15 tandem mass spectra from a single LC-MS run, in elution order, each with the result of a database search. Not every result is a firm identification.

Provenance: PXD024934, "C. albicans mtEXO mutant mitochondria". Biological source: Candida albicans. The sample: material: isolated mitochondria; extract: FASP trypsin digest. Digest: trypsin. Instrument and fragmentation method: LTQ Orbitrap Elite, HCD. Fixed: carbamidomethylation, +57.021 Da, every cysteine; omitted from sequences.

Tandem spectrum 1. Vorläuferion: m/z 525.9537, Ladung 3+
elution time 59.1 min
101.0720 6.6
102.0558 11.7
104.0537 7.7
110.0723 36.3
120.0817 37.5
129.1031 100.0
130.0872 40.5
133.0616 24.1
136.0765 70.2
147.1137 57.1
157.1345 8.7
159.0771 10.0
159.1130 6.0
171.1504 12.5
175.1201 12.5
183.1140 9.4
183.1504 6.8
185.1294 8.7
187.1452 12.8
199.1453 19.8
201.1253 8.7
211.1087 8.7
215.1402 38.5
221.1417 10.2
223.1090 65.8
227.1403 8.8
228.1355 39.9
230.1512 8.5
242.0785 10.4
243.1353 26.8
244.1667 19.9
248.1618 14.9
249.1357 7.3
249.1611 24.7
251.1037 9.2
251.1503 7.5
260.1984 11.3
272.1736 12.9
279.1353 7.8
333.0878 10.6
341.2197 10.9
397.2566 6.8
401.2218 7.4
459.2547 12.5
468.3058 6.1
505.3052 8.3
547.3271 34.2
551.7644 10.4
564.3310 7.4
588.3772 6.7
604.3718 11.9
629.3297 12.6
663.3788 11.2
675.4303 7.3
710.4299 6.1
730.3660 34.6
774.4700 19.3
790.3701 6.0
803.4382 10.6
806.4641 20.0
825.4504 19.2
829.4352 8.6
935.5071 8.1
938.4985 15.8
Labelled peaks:
  129.1031 y1-H2O
  130.0872 y1-NH3
  147.1137 y1
  159.1130 y3++
  187.1452 a2
  201.1253 y2-NH3
  215.1402 b2
  629.3297 b7
Proposed peptide: TLASNAAKDASDLVAK isolated at M+1
P(correct): 0.30
Measured neutral mass: 1574.839 Da (M+1 peak)

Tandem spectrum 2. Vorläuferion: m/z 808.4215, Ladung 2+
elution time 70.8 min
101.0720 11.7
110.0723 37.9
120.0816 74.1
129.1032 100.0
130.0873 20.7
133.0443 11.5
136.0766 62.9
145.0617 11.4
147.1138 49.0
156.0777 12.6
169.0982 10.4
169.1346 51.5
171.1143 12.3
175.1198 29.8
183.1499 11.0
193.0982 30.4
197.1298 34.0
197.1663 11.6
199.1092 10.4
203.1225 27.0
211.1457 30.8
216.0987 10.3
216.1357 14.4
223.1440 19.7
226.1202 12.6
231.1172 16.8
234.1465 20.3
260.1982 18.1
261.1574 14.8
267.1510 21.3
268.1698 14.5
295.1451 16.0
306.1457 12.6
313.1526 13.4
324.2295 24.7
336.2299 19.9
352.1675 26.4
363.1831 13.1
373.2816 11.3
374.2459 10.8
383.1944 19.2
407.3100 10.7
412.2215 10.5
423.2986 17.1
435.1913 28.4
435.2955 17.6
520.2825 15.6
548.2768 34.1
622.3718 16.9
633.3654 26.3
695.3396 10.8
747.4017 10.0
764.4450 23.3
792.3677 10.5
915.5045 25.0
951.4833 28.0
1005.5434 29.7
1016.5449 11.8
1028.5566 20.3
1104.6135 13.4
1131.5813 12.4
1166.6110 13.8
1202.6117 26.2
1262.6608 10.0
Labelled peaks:
  120.0816 immonium F
  129.1032 y1-H2O
  130.0873 y1-NH3
  145.0617 b2
  147.1138 y1
  216.0987 b3
  226.1202 int. GAP
  260.1982 y2
  268.1698 int. APV
  295.1451 b4-H2O
  313.1526 b4
  383.1944 int. PVAD
  412.2215 b5
  633.3654 y5
  747.4017 y6
  915.5045 y8
  1016.5449 y9
  1131.5813 y10
  1202.6117 y11
Proposed peptide: SGAPVADTPANPEFIK isolated at M+2
P(correct): 0.99
Modified residues: none; Measured neutral mass: 1614.828 Da (M+2 peak)

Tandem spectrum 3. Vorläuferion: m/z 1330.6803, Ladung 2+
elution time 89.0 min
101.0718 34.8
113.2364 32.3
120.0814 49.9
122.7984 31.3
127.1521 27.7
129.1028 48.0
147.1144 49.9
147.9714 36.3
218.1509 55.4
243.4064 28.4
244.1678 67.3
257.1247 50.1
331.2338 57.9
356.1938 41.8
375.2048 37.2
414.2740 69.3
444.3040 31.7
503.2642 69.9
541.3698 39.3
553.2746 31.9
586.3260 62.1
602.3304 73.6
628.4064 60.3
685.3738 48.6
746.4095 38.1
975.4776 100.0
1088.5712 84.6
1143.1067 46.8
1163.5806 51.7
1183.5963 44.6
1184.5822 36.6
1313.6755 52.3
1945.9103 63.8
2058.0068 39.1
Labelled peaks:
  101.0718 immonium Q
  120.0814 immonium F
  129.1028 y1-H2O
  147.1144 y1
  218.1509 y2
  331.2338 y3
  356.1938 int. VQQ
  375.2048 b3
  503.2642 b4
  541.3698 y5
  602.3304 b5
  628.4064 y6
  2058.0068 y19
Proposed peptide: FVQQVIGEQEEGKDIDTDSPIIAK isolated at M+1
P(correct): 0.75
Also possible: FVQQVIGEQ[Deamidated]EEGKDIDTDSPIIAK, probability 0.15
Measured neutral mass: 2659.346 Da (M+1 peak)

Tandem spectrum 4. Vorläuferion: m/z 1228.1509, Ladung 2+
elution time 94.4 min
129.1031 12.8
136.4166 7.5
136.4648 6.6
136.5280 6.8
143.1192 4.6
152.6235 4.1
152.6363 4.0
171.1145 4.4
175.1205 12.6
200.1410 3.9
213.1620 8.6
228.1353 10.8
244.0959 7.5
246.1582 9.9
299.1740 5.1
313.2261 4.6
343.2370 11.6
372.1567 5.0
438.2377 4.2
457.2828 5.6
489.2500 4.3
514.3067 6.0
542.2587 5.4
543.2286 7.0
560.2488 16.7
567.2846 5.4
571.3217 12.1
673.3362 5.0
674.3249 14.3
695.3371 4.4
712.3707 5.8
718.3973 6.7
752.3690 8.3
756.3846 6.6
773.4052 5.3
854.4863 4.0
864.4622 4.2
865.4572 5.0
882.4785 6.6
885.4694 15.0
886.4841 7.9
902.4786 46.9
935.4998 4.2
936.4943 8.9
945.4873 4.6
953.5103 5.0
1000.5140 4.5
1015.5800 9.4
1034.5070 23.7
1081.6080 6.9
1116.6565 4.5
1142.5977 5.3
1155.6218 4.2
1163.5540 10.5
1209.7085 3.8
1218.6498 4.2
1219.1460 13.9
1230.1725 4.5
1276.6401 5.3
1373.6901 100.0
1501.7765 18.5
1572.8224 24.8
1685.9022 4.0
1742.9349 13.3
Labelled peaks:
  143.1192 a2
  171.1145 b2
  175.1205 y1
  200.1410 a3
  228.1353 b3
  244.0959 int. NE
  246.1582 y2
  299.1740 int. QGI
  313.2261 int. IAK
  372.1567 int. NEQ
  438.2377 b5-NH3
  489.2500 y4
  567.2846 b6-NH3
  674.3249 y6
  695.3371 b7-NH3
  712.3707 b7
  752.3690 b8-NH3
  756.3846 y7-NH3
  773.4052 y7
  854.4863 a9
  864.4622 b9-H2O
  865.4572 b9-NH3
  882.4785 b9
  935.4998 b10-H2O
  936.4943 b10-NH3
  953.5103 b10
  1000.5140 y19++
  1034.5070 y10
  1081.6080 b11
  1142.5977 y22++
  1163.5540 y11
  1218.6498 prec-H2O++
  1219.1460 prec-NH3++
  1276.6401 y12
  1373.6901 y13
  1501.7765 y14
  1572.8224 y15
  1685.9022 y16
  1742.9349 y17
Proposed peptide: GLGLNEQGIAKPIEGGFVGQNEAR isolated at M+1
P(correct): 0.99
Modified residues: none; Measured neutral mass: 2454.287 Da (M+1 peak)

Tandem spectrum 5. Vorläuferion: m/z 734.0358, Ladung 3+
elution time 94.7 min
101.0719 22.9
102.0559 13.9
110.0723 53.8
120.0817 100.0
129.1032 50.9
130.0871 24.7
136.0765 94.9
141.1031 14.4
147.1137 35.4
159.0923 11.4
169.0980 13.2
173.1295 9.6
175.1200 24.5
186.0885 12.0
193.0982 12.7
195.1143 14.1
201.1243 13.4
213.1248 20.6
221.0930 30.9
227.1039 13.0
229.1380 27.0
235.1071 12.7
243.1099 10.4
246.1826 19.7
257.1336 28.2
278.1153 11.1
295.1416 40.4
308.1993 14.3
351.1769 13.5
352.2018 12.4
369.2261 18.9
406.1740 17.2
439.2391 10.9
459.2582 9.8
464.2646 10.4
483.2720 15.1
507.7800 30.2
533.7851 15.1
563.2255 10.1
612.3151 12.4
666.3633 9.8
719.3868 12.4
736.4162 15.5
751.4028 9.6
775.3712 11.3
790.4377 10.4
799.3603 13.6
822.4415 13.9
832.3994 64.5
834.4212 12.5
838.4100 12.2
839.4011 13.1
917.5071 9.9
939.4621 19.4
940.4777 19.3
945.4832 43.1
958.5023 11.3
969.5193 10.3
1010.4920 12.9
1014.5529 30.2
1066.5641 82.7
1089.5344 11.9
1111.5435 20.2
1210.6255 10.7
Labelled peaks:
  101.0719 immonium Q
  102.0559 immonium E
  110.0723 immonium H
  120.0817 immonium F
  136.0765 immonium Y
  175.1200 y1
  351.1769 b3
  352.2018 y3-NH3
  369.2261 y3
  464.2646 b4
  483.2720 y4
  612.3151 y5
  775.3712 y6
  832.3994 y7
  945.4832 y8
  1089.5344 b10-H2O
Proposed peptide: VNHLLQEEGSFLGYENPPR isolated at M+1
P(correct): 0.99
Modified residues: none; Measured neutral mass: 2199.086 Da (M+1 peak)

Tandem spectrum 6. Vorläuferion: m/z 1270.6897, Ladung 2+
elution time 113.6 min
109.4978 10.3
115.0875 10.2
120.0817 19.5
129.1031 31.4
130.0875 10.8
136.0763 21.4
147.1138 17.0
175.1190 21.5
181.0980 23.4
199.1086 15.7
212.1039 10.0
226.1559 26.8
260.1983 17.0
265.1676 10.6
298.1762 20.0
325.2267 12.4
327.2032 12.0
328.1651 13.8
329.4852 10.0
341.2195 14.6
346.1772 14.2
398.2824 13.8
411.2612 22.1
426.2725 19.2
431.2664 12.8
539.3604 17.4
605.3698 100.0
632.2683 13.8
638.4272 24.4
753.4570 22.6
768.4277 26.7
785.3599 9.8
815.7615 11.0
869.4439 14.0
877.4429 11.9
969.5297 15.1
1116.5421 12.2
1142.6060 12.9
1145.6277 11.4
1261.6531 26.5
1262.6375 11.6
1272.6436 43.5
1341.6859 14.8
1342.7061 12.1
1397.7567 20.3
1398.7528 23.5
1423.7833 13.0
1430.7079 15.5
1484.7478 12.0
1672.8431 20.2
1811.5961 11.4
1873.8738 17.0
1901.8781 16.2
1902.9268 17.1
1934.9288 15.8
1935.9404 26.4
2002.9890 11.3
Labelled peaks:
  120.0817 immonium F
  129.1031 y1-H2O
  130.0875 y1-NH3
  136.0763 immonium Y
  147.1138 y1
  181.0980 int. PT-H2O
  199.1086 int. PT
  226.1559 b2
  260.1983 y2
  298.1762 int. PTV
  327.2032 b3
  328.1651 int. PTF-H2O
  346.1772 int. PTF
  411.2612 int. PTVL
  426.2725 b4
  539.3604 b5
  605.3698 y5
  638.4272 b6
  753.4570 b7
  768.4277 y6
  1142.6060 b11
  1261.6531 prec-NH3++
  1397.7567 y12
  1398.7528 y12 13C
  1423.7833 b14
  1672.8431 y15
Proposed peptide: KPTVLVDNTSSPAIANYYPTFIK isolated at M+1
P(correct): 0.95
Modified residues: none; Measured neutral mass: 2539.365 Da (M+1 peak)

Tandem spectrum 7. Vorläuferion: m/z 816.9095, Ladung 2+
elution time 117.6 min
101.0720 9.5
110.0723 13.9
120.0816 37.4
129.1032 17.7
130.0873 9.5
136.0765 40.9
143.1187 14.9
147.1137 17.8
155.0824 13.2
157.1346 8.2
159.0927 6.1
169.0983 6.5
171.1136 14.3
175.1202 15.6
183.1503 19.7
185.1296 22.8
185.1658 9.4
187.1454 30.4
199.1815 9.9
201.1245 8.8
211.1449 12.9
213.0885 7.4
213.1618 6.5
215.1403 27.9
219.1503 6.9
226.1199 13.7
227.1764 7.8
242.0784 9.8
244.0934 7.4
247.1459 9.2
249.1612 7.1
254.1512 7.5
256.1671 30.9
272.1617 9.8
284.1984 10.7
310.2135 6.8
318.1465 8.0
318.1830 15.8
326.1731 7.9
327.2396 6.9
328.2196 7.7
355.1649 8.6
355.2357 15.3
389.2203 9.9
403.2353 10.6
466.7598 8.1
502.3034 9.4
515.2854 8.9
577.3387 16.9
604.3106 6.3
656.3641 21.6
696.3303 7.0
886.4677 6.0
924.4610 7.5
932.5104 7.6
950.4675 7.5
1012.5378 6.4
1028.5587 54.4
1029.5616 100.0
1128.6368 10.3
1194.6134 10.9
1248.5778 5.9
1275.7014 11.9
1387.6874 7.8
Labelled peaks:
  129.1032 y1-H2O
  130.0873 y1-NH3
  136.0765 immonium Y
  143.1187 a2
  147.1137 y1
  171.1136 b2
  254.1512 b3-H2O
  272.1617 b3
  950.4675 y8-H2O
  1248.5778 y10
Proposed peptide: GLTLEEIDELYSTK with a sodium ion in place of a proton (+21.982 Da) (unlocalised)
P(correct): 0.30
Measured neutral mass: 1631.804 Da

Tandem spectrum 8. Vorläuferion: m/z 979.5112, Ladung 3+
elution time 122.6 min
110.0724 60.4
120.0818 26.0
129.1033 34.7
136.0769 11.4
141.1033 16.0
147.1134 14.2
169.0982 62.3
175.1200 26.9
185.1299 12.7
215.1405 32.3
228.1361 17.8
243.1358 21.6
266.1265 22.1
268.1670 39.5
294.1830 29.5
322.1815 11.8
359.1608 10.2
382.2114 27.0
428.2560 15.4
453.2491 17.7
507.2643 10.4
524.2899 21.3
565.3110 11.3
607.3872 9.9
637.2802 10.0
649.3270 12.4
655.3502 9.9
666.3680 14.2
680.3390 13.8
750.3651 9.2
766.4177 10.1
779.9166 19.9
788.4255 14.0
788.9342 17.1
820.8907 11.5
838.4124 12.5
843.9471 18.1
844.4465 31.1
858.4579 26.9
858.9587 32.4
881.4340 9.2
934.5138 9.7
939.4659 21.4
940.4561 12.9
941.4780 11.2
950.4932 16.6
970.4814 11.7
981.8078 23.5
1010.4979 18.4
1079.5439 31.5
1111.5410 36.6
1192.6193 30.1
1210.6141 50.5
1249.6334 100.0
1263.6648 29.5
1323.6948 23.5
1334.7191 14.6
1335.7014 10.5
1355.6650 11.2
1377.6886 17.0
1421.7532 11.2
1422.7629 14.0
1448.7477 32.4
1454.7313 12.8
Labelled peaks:
  110.0724 immonium H
  120.0818 immonium F
  175.1200 y1
  428.2560 b4
  565.3110 b5
  680.3390 y12-H2O++
  779.9166 b14++
  843.9471 b15++
  844.4465 b15++ 13C
  881.4340 y7
  934.5138 b9
  1249.6334 y11
  1323.6948 b24++
  1377.6886 y12
  1421.7532 b13
  1422.7629 b13 13C
Proposed peptide: KLADHGQAILCTIHQPSALIMAEFDR isolated at M+1
P(correct): 0.90
Modified residues: only the fixed ones; Measured neutral mass: 2935.512 Da (M+1 peak)

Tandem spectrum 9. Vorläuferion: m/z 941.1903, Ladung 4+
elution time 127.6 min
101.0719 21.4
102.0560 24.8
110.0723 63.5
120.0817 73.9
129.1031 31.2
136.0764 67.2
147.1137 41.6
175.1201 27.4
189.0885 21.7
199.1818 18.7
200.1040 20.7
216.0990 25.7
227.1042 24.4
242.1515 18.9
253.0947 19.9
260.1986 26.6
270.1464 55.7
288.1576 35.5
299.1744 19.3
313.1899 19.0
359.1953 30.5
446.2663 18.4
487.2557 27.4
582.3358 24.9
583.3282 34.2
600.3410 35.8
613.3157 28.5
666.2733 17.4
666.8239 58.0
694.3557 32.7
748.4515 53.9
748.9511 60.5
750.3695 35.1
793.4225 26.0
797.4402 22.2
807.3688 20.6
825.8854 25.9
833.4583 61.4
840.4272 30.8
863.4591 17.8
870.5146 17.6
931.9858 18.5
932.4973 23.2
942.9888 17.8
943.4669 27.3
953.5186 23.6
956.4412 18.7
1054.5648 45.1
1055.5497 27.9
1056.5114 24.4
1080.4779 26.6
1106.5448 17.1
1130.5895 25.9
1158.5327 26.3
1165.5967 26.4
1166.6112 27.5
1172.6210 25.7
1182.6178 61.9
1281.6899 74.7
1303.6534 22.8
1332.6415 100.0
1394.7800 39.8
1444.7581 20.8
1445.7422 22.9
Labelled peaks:
  101.0719 immonium Q
  102.0560 immonium E
  110.0723 immonium H
  120.0817 immonium F
  136.0764 immonium Y
  175.1201 y1
  216.0990 b2
  613.3157 y4
  666.8239 y10++
  694.3557 b6
  750.3695 y5
  793.4225 b7
  825.8854 b15++
  863.4591 y6
  956.4412 y23+++
  1106.5448 y8
  1332.6415 y10
Proposed peptide: TNLDHLVTFGDANHDPYFEEIPENELHFYQR isolated at M+1
P(correct): 0.75
Also possible: TNLDHLVTFGDAN[Deamidated]HDPYFEEIPENELHFYQR, probability 0.10
Measured neutral mass: 3760.732 Da (M+1 peak)

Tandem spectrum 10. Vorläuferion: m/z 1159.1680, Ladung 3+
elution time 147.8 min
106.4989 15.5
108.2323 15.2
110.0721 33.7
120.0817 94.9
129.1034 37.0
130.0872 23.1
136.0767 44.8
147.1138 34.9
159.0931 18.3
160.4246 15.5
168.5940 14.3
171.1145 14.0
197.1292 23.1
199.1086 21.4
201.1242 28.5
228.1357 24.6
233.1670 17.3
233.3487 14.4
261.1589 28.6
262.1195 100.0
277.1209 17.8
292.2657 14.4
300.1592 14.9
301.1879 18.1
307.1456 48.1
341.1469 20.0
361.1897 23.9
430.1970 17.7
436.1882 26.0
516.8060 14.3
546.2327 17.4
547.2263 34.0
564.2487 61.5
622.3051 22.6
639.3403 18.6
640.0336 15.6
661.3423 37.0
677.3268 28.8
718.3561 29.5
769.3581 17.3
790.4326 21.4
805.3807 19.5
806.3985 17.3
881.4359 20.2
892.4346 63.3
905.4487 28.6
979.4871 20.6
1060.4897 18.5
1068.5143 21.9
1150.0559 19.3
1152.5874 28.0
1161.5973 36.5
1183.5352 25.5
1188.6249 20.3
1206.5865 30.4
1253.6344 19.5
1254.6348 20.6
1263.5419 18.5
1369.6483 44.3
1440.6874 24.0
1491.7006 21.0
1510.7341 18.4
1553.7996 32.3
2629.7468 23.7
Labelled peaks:
  120.0817 immonium F
  129.1034 y1-H2O
  130.0872 y1-NH3
  136.0767 immonium Y
  147.1138 y1
  262.1195 b2
  307.1456 y2
  361.1897 b3
  430.1970 int. DNSL
  436.1882 y3
  546.2327 y4-H2O
  547.2263 y4-NH3
  564.2487 y4
  677.3268 y5
  905.4487 y7
  1068.5143 y8
  1183.5352 y9
Proposed peptide: FNVPTFQFDNSLNDYDEDEDYDLIQECK isolated at M+2
P(correct): 0.85
Modified residues: only the fixed ones; Measured neutral mass: 3474.482 Da (M+2 peak)

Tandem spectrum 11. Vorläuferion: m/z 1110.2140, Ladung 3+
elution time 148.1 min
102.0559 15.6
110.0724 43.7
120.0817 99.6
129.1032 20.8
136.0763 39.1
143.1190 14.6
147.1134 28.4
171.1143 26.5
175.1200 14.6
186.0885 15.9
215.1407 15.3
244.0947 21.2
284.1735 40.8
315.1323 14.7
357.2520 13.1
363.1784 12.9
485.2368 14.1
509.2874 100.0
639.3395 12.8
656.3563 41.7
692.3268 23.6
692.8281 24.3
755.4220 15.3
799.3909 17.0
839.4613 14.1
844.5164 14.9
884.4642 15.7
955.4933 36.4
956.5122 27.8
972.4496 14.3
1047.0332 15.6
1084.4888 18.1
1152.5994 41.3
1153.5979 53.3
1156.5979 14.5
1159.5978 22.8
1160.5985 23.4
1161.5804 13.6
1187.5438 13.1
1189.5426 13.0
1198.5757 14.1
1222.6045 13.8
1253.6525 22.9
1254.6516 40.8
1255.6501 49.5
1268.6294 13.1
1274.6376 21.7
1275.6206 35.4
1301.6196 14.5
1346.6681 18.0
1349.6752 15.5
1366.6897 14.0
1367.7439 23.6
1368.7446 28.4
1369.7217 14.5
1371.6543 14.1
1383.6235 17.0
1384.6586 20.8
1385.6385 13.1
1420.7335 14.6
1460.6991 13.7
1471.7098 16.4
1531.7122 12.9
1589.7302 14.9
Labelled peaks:
  102.0559 immonium E
  110.0724 immonium H
  120.0817 immonium F
  129.1032 y1-H2O
  136.0763 immonium Y
  147.1134 y1
  357.2520 y3
  799.3909 b7
  1222.6045 b10
  1349.6752 y12
  1420.7335 y13
Proposed peptide: RGLEDLDFYIGDEALEAASGSQYGLHYPIK isolated at M+1
P(correct): 0.55
Measured neutral mass: 3327.620 Da (M+1 peak)

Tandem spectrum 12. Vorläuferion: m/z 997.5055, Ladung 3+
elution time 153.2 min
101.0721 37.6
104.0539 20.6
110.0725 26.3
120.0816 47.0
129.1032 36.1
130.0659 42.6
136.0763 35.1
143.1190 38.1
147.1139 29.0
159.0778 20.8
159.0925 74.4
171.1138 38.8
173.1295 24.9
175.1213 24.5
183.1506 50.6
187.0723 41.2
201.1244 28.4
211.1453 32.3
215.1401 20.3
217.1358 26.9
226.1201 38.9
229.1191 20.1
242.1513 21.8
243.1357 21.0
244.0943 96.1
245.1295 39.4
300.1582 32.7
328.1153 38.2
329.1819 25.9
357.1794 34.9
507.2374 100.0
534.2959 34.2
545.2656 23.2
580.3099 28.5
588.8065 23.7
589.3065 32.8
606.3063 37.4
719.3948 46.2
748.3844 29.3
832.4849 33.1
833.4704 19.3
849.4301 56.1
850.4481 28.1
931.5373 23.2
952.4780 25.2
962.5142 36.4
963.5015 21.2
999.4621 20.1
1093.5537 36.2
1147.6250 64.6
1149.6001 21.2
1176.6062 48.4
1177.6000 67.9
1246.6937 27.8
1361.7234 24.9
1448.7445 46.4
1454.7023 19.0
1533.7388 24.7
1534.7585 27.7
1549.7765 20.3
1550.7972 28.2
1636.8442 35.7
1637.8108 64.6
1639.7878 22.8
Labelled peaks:
  101.0721 immonium Q
  120.0816 immonium F
  129.1032 y1-H2O
  143.1190 a2
  147.1139 y1
  159.0925 immonium W
  171.1138 b2
  300.1582 b3
  329.1819 y3-NH3
  534.2959 y5
  589.3065 y11++
  952.4780 y9
  1177.6000 y11
Proposed peptide: GIELLQNVVLSDDEWTPQN[Deamidated]GFVTSAQK isolated at M+1
P(correct): 0.35
Measured neutral mass: 2989.495 Da (M+1 peak)

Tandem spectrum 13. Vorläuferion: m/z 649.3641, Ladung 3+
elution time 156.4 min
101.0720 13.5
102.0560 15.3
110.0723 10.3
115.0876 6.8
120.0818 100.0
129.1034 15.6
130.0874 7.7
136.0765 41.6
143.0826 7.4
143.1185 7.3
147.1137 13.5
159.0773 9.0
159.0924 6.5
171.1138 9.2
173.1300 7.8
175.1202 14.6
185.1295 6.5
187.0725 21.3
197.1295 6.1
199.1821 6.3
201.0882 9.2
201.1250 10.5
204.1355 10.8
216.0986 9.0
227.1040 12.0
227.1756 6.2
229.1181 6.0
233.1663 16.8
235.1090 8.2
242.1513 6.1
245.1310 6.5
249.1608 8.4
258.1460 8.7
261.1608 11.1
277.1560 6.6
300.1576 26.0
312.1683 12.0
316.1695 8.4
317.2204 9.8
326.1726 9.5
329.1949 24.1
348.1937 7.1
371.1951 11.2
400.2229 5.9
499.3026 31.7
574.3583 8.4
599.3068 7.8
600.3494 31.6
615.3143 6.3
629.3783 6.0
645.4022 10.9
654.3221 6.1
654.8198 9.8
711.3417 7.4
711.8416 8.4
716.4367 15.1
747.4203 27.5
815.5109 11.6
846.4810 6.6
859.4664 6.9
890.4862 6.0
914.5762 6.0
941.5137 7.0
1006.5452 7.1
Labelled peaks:
  102.0560 immonium E
  129.1034 y1-H2O
  130.0874 y1-NH3
  136.0765 immonium Y
  147.1137 y1
  159.0773 a2
  187.0725 b2
  204.1355 y2
  242.1513 int. VAA
  258.1460 int. SAV
  300.1576 b3
  317.2204 y3
  326.1726 int. PEV
  348.1937 int. LAY
  371.1951 b4
  574.3583 y6
  645.4022 y7
  716.4367 y8
  815.5109 y9
  914.5762 y10
Proposed peptide: DALAYLASPEVVAASAVLGK isolated at M+1
P(correct): 0.99
Modified residues: none; Measured neutral mass: 1945.070 Da (M+1 peak)

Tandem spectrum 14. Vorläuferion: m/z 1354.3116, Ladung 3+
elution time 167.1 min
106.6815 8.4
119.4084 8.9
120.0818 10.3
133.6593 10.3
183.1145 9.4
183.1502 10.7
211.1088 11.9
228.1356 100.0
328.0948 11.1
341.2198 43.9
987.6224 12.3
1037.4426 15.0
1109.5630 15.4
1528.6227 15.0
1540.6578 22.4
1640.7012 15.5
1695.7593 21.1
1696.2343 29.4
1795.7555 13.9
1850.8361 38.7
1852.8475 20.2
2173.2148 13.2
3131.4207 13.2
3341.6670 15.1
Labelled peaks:
  120.0818 immonium F
  211.1088 b2-NH3
  228.1356 b2
  341.2198 b3
  1037.4426 y8
Proposed peptide: LNIIDTPGFGNNVDNHDSWVPIIDFIDDQHESYMK isolated at M+2
P(correct): 0.20
Also possible: LNIIDTPGFGNNVDN[Deamidated]HDSWVPIIDFIDDQHESYMK isolated at M+1, probability 0.15; LNIIDTPGFGN[Deamidated]NVDNHDSWVPIIDFIDDQHESYMK isolated at M+1, probability 0.15; LNIIDTPGFGNN[Deamidated]VDNHDSWVPIIDFIDDQHESYMK isolated at M+1, probability 0.15
Measured neutral mass: 4059.913 Da (M+2 peak)

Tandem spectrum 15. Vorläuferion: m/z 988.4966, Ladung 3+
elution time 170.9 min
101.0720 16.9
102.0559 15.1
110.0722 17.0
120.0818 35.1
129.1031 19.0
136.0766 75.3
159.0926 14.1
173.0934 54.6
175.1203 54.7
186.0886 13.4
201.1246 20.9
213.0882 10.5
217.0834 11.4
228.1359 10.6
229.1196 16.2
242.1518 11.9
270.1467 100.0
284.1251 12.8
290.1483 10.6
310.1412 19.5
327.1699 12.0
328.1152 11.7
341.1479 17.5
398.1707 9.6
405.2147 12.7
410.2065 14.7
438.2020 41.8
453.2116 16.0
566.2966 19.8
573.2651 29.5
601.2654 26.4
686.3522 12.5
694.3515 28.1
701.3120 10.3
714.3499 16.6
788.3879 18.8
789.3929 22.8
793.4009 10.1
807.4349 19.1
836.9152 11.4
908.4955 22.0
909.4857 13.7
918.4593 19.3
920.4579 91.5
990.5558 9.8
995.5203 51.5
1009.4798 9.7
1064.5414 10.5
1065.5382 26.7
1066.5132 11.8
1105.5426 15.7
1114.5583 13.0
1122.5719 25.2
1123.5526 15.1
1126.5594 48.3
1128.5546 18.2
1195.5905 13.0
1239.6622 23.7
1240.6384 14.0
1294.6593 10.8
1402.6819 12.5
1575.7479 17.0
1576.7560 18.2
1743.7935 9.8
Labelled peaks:
  101.0720 immonium Q
  136.0766 immonium Y
  175.1203 y1
  186.0886 b2
  242.1518 int. GAL
  290.1483 y2
  310.1412 int. PPD
  341.1479 int. PDQ
  405.2147 int. QYL
  410.2065 b5-NH3
  438.2020 int. PPDQ
  453.2116 y3
  566.2966 y4
  601.2654 int. PPDQY
  694.3515 y5
  714.3499 int. PPDQYL
  807.4349 y6
  908.4955 y7
  920.4579 y15++
  995.5203 y8
  1009.4798 b10
  1105.5426 b11-NH3
  1122.5719 b11
  1126.5594 y9
  1239.6622 y10
Proposed peptide: GQGALGYAQYLPPDQYLMSTLQLYDR isolated at M+2
P(correct): 0.99
Modified residues: none; Measured neutral mass: 2962.468 Da (M+2 peak)